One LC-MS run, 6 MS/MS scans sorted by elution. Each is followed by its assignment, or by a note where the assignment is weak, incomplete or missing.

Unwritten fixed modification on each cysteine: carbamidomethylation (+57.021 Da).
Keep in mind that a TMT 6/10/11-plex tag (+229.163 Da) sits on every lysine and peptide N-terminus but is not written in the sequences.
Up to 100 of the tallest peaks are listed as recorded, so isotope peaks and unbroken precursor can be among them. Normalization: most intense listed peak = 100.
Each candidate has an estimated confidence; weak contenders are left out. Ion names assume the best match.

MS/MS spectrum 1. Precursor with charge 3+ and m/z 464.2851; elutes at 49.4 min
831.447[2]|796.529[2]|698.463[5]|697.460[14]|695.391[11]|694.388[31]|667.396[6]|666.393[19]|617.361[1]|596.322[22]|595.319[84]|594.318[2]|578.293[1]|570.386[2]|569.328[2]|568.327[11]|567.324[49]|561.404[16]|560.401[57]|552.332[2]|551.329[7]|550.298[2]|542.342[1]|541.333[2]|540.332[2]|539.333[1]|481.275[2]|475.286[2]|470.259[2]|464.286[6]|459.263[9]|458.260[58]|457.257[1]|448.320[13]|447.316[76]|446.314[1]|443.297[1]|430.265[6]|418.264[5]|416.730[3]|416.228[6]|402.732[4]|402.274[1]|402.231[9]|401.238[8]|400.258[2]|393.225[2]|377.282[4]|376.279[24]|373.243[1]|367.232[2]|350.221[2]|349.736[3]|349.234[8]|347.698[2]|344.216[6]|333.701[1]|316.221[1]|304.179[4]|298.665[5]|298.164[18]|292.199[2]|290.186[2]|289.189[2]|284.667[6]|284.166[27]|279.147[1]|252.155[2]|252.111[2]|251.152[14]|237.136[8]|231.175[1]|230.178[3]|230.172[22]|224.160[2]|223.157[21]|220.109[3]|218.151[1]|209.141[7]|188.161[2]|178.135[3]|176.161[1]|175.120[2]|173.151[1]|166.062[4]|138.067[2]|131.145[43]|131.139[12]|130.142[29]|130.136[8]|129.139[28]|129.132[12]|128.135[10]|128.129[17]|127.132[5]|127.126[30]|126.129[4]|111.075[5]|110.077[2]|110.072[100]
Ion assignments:
  376.28 y1+ +K
  447.32 y2+ +A
  560.40 y3+ +L
  697.46 y4+ +H
  349.23 y4++
  796.53 y5+ +V
  344.22 b1+ +N
  401.24 b2+ +G
  458.26 b3+ +G
  595.32 b4+ +H
  298.16 b4++
  694.39 b5+ +V
  347.70 b5++
  831.45 b6+ +H
  416.23 b6++
  578.29 b4-NH3+
  316.22 a1+
  373.24 a2+
  430.27 a3+
  567.32 a4+
  666.39 a5+
  464.29 p+++
  209.14 int(HV-CO)
  223.16 int(HL-CO)
  237.14 int(HV)
  251.15 int(HL)
  252.11 int(GGH)
  350.22 int(VHL)
  110.07 Imm-H
  230.17 cleaved tag
  126.13 tag reporter
  127.13 tag reporter
  127.13 tag reporter
  128.13 tag reporter
  128.14 tag reporter
  129.13 tag reporter
  129.14 tag reporter
  130.14 tag reporter
  130.14 tag reporter
  131.14 tag reporter
  131.15 tag reporter
  111.08 Imm-H M+1
  224.16 int(HL-CO) M+1
  231.18 cleaved tag M+1
  252.16 int(HL) M+1
  298.67 b4++ M+1
  349.74 y4++ M+1
  377.28 y1+ M+1
  416.73 b6++ M+1
  448.32 y2+ M+1
  459.26 b3+ M+1
  561.40 y3+ M+1
  568.33 a4+ M+1
  569.33 a4+ M+2
  596.32 b4+ M+1
  667.40 a5+ M+1
  695.39 b5+ M+1
  698.46 y4+ M+1
Call: NGGHVHLAK - high, 99%
Modified residues: only the fixed ones; Elemental formula: C56[13C]8H105N17[15N]2O15; Precursor error: +6.3 ppm; Explained intensity: 89%; Backbone bonds with an ion: 8 of 8; Species: Desulfitobacterium hafniense; Neutral mass: 1389.833 Da; Stretches of unproven order: none

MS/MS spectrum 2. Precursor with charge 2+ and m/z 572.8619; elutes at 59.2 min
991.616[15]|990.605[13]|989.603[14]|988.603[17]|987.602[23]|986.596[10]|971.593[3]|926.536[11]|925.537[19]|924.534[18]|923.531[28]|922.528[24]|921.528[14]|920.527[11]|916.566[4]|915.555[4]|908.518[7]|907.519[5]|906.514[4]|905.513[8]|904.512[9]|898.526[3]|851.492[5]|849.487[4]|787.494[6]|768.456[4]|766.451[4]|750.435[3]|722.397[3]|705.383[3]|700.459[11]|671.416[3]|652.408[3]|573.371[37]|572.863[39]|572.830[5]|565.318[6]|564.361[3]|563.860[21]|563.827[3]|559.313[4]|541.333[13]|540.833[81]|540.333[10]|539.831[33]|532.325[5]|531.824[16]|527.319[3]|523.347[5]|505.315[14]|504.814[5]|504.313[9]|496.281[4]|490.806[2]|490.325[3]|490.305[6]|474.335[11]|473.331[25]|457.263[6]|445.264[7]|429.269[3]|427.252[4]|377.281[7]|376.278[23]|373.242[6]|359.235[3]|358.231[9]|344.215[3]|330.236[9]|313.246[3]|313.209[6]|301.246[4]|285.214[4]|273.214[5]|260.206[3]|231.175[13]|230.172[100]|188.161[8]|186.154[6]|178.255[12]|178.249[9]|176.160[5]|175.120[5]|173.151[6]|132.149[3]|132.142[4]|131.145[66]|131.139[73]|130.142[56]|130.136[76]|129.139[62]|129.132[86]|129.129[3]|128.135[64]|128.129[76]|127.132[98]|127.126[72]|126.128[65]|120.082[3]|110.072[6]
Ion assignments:
  376.28 y1+ +K
  473.33 y2+ +P
  700.46 y5+ +GGL
  787.49 y6+ +S
  358.23 b2+ +AG
  445.26 b3+ +S
  559.31 b5+ +GG
  427.25 b3-H2O+
  273.21 a1+
  330.24 a2+
  563.86 p-H2O++
  572.86 p++
  230.17 cleaved tag
  126.13 tag reporter
  127.13 tag reporter
  127.13 tag reporter
  128.13 tag reporter
  128.14 tag reporter
  129.13 tag reporter
  129.13 tag reporter
  129.14 tag reporter
  130.14 tag reporter
  130.14 tag reporter
  131.14 tag reporter
  131.15 tag reporter
  132.14 tag reporter M+1
  132.15 tag reporter M+1
  231.18 cleaved tag M+1
  359.24 b2+ M+1
  377.28 y1+ M+1
  474.34 y2+ M+1
  564.36 p-H2O++ M+1
Call: AGSGGLPK - low, 40% or AGGSGLPK - very low, 30%
These differ by one swap of neighbours.
Neutral mass: 1143.709 Da

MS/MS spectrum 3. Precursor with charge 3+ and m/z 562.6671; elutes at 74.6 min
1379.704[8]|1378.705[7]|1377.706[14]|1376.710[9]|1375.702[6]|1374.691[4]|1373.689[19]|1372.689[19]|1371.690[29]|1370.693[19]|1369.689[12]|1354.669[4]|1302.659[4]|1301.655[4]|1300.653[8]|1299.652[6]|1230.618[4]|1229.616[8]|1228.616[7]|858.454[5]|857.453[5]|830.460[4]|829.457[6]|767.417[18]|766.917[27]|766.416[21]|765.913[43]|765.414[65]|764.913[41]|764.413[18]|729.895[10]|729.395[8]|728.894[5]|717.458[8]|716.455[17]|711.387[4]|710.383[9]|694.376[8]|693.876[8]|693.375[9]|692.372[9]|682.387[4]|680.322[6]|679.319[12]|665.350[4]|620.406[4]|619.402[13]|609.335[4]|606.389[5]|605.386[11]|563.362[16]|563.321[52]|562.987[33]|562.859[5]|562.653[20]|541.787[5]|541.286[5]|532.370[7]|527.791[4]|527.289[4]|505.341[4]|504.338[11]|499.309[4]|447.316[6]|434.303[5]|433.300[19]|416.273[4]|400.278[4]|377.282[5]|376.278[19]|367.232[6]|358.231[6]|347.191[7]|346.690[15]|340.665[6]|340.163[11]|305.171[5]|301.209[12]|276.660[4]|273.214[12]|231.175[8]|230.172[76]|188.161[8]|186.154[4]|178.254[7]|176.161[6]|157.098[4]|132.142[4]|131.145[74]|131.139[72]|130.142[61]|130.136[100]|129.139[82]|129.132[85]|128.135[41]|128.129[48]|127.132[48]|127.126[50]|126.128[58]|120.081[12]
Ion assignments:
  376.28 y1+ +K
  433.30 y2+ +G
  532.37 y3+ +V
  619.40 y4+ +S
  716.46 y5+ +P
  367.23 b1+ +H
  276.66 b3++ +GQ
  609.34 b4+ +G
  305.17 b4++
  710.38 b5+ +T
  857.45 b6+ +F
  416.27 y2-NH3+
  692.37 b5-H2O+
  346.69 b5-H2O++
  682.39 a5+
  829.46 a6+
  120.08 Imm-F
  230.17 cleaved tag
  126.13 tag reporter
  127.13 tag reporter
  127.13 tag reporter
  128.13 tag reporter
  128.14 tag reporter
  129.13 tag reporter
  129.14 tag reporter
  130.14 tag reporter
  130.14 tag reporter
  131.14 tag reporter
  131.15 tag reporter
  132.14 tag reporter M+1
  231.18 cleaved tag M+1
  347.19 b5-H2O++ M+1
  377.28 y1+ M+1
  434.30 y2+ M+1
  620.41 y4+ M+1
  711.39 b5+ M+1
  717.46 y5+ M+1
  830.46 a6+ M+1
  858.45 b6+ M+1
Call: HGQGTFLPSVGK - high, 99%
Modified residues: only the fixed ones; Elemental formula: C71[13C]8H126N18[15N]2O20; Precursor error: +7.6 ppm; Explained intensity: 57%; Backbone bonds with an ion: 10 of 11; Species: Desulfitobacterium hafniense; Neutral mass: 1684.979 Da; Stretches of unproven order: G2-Q3

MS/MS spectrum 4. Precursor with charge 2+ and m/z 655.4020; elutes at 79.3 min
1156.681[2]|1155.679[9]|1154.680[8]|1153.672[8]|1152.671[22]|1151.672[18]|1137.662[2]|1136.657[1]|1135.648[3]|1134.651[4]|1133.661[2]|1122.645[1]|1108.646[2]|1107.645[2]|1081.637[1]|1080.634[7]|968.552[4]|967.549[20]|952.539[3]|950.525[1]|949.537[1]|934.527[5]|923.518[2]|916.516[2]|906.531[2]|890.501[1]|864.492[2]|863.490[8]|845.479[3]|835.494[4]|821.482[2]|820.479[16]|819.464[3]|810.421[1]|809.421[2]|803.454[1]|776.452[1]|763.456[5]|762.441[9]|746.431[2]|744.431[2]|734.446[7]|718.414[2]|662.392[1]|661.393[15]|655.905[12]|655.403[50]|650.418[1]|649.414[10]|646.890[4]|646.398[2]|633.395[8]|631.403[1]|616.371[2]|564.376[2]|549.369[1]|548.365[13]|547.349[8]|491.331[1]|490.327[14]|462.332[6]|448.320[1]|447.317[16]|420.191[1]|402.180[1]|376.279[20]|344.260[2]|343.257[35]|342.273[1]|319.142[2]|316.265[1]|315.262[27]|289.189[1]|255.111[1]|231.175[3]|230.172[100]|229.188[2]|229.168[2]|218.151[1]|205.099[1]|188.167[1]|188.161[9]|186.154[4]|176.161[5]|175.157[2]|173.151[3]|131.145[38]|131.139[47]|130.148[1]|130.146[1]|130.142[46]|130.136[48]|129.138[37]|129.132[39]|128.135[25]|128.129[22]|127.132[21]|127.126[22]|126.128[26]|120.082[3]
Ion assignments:
  376.28 y1+ +K
  447.32 y2+ +A
  548.37 y3+ +T
  649.41 y4+ +T
  763.46 y5+ +N
  820.48 y6+ +G
  967.55 y7+ +F
  343.26 b1+ +L
  490.33 b2+ +F
  547.35 b3+ +G
  661.39 b4+ +N
  762.44 b5+ +T
  863.49 b6+ +T
  934.53 b7+ +A
  631.40 y4-H2O+
  746.43 y5-NH3+
  803.45 y6-NH3+
  949.54 y7-H2O+
  950.53 y7-NH3+
  744.43 b5-H2O+
  845.48 b6-H2O+
  916.52 b7-H2O+
  315.26 a1+
  462.33 a2+
  633.40 a4+
  734.45 a5+
  835.49 a6+
  906.53 a7+
  646.40 p-H2O++
  646.89 p-NH3++
  655.40 p++
  205.10 int(FG)
  319.14 int(FGN)
  420.19 int(FGNT)
  120.08 Imm-F
  230.17 cleaved tag
  126.13 tag reporter
  127.13 tag reporter
  127.13 tag reporter
  128.13 tag reporter
  128.14 tag reporter
  129.13 tag reporter
  129.14 tag reporter
  130.14 tag reporter
  130.14 tag reporter
  130.15 tag reporter
  130.15 tag reporter
  131.14 tag reporter
  131.15 tag reporter
  231.18 cleaved tag M+1
  316.27 a1+ M+1
  344.26 b1+ M+1
  448.32 y2+ M+1
  491.33 b2+ M+1
  549.37 y3+ M+1
  650.42 y4+ M+1
  655.91 p++ M+1
  662.39 b4+ M+1
  821.48 y6+ M+1
  864.49 b6+ M+1
  968.55 y7+ M+1
Call: LFGNTTAK - high, 99%
Modified residues: only the fixed ones; Elemental formula: C54[13C]8H102N12[15N]2O16; Precursor error: +6.6 ppm; Explained intensity: 85%; Backbone bonds with an ion: 7 of 7; Species: Desulfitobacterium hafniense; Neutral mass: 1308.789 Da; Stretches of unproven order: none

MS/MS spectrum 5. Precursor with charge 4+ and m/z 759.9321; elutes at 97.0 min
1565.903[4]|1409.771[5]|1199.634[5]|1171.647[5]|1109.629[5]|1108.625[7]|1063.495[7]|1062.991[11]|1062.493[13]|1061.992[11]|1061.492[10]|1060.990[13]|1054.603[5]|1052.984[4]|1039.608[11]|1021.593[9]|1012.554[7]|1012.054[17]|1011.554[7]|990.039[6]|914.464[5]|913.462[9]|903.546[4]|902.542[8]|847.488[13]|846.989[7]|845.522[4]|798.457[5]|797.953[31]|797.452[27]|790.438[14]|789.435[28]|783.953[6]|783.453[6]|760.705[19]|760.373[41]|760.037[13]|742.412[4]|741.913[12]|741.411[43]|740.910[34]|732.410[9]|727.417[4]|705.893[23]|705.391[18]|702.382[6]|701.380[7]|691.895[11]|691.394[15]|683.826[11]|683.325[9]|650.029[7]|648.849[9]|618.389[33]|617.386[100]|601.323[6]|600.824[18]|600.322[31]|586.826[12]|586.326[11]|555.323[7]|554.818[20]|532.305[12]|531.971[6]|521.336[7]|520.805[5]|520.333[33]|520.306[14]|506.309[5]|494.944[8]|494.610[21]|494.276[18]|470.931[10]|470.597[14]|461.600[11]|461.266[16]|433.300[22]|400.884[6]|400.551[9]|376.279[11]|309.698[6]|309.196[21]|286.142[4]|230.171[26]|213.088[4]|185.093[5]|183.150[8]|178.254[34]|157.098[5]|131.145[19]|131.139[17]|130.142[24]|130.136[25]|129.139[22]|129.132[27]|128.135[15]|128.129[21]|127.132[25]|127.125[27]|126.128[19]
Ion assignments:
  376.28 y1+ +K
  433.30 y2+ +G
  520.33 y3+ +S
  617.39 y4+ +P
  309.20 y4++
  732.41 y5+ +D
  789.44 y6+ +G
  845.52 b5+
  902.54 b6+ +G
  1039.61 b7+ +H
  520.31 b7++
  1199.63 b8+ +C
  600.32 b8++
  400.55 b8+++
  648.85 b9++ +P
  1409.77 b10+ +I
  705.39 b10++
  470.60 b10+++
  740.91 b11++ +A
  494.28 b11+++
  797.45 b12++ +L
  531.97 b12+++
  846.99 b13++ +V
  1011.55 b18++
  1021.59 b7-H2O+
  1171.65 a8+
  157.10 int(VG)
  185.09 int(PS)
  213.09 int(DP)
  286.14 int(IGD)
  230.17 cleaved tag
  126.13 tag reporter
  127.13 tag reporter
  127.13 tag reporter
  128.13 tag reporter
  128.14 tag reporter
  129.13 tag reporter
  129.14 tag reporter
  130.14 tag reporter
  130.14 tag reporter
  131.14 tag reporter
  131.15 tag reporter
  309.70 y4++ M+1
  400.88 b8+++ M+1
  470.93 b10+++ M+1
  494.61 b11+++ M+1
  494.94 b11+++ M+2
  520.81 b7++ M+1
  521.34 y3+ M+1
  600.82 b8++ M+1
  601.32 b8++ M+2
  618.39 y4+ M+1
  705.89 b10++ M+1
  741.41 b11++ M+1
  741.91 b11++ M+2
  742.41 b11++ M+3
  790.44 y6+ M+1
  797.95 b12++ M+1
  798.46 b12++ M+2
  847.49 b13++ M+1
  903.55 b6+ M+1
Call: RFQLAGHCPIALVGGGTGLIGDPSGK - high, 99%
Modified residues: only the fixed ones; Elemental formula: C129[13C]8H224N36[15N]2O37S; Precursor error: +8.2 ppm; Explained intensity: 71%; Backbone bonds with an ion: 16 of 25; Species: Desulfitobacterium hafniense; Neutral mass: 3035.699 Da; Stretches of unproven order: R1-A5, G14-G18

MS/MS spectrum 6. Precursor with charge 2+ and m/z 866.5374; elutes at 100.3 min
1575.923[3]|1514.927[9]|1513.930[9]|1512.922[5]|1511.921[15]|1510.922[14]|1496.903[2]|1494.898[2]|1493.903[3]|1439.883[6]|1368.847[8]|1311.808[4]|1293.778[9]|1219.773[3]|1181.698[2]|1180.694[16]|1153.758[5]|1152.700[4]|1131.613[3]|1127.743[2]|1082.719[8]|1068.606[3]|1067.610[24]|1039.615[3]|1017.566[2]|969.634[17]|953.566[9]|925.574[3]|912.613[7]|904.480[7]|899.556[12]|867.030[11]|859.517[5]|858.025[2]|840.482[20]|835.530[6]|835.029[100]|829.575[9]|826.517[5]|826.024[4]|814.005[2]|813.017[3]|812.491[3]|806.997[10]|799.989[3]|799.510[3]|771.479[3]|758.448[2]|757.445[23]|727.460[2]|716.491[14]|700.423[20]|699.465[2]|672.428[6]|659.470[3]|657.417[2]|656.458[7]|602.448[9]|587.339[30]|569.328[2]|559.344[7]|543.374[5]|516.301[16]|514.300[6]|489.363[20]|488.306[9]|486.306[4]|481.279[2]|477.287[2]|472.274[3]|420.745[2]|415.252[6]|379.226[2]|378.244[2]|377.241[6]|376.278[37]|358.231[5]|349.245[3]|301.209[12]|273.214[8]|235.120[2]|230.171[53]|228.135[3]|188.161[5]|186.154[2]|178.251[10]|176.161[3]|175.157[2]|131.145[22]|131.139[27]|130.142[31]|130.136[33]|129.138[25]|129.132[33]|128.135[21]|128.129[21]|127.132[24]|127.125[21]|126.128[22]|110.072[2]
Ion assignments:
  376.28 y1+ +K
  489.36 y2+ +I
  602.45 y3+ +I
  659.47 y4+ +G
  377.24 b1+ +F
  514.30 b2+ +H
  349.25 a1+
  486.31 a2+
  858.03 p-NH3++
  110.07 Imm-H
  230.17 cleaved tag
  126.13 tag reporter
  127.13 tag reporter
  127.13 tag reporter
  128.13 tag reporter
  128.14 tag reporter
  129.13 tag reporter
  129.14 tag reporter
  130.14 tag reporter
  130.14 tag reporter
  131.14 tag reporter
  131.15 tag reporter
  378.24 b1+ M+1
Call: FHPSVYLGIIK - fairly high, 90%
Modified residues: only the fixed ones; Elemental formula: C79[13C]8H136N16[15N]2O18; Precursor error: +6.5 ppm; Explained intensity: 41%; Backbone bonds with an ion: 6 of 10; Species: Desulfitobacterium hafniense; Neutral mass: 1731.060 Da; Stretches of unproven order: P3-L7
Looks chimeric with: AGGTALGM[Oxidation]INLLK (2+, m/z 867.03): b2+ 358.23, b3+ 415.25, b4+ 516.30, b5+ 587.34, b6+ 700.42, y4+ 716.49, b7+ 757.45, y5+ 829.58, b8+ 904.48, b9+ 1017.57, b10+ 1131.61

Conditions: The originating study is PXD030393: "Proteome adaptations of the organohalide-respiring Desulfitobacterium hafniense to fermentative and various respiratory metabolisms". Sample origin: Desulfitobacterium hafniense DCB-2. Sample details: strain: DCB-2; material: cells; extract: OFF-Gel peptide fraction; fraction: 12. The enzyme used for digestion was trypsin. Fragment spectra were generated by HCD and measured on Orbitrap Fusion Lumos.